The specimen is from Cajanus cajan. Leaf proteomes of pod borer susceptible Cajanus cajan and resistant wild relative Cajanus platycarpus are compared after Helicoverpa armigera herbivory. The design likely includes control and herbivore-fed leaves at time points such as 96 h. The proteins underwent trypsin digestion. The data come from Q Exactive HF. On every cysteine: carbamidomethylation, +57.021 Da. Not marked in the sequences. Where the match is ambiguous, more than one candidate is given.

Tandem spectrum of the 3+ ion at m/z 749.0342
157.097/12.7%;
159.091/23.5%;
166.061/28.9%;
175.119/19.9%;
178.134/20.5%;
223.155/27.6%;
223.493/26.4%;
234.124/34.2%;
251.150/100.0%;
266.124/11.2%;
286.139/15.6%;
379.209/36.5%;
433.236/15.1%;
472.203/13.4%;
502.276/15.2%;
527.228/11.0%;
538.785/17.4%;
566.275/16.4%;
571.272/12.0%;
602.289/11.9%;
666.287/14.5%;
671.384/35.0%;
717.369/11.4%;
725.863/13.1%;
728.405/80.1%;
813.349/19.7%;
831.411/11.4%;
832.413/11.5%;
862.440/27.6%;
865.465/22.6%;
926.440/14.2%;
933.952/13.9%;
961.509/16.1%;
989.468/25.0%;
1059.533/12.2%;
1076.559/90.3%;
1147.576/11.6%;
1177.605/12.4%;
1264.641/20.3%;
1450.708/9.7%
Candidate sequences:
1. LHQMGLDWSTPNHGPIQSAR (0.99)
Modifications: none; Theoretical neutral mass: 2244.0858 Da; Precursor mass error: -2.2 ppm; Explained intensity: 65%; Cleavages seen: 10 of 19
Peaks accounted for:
* 175.119 = y1
* 671.384 = y6
* 728.405 = y7
* 865.465 = y8
* 433.236 = y8++
* 1076.559 = y10
* 538.785 = y10++
* 1177.605 = y11
* 1264.641 = y12
* 1450.708 = y13
* 725.863 = y13++
* 933.952 = y17++
* 251.150 = b2
* 379.209 = b3
* 1059.533 = y10-NH3
* 831.411 = y15-NH3++
* 989.468 = y18-NH3++
* 223.155 = a2
* 266.124 = internal HQ
* 286.139 = internal GLD
* 159.091 = imm(W)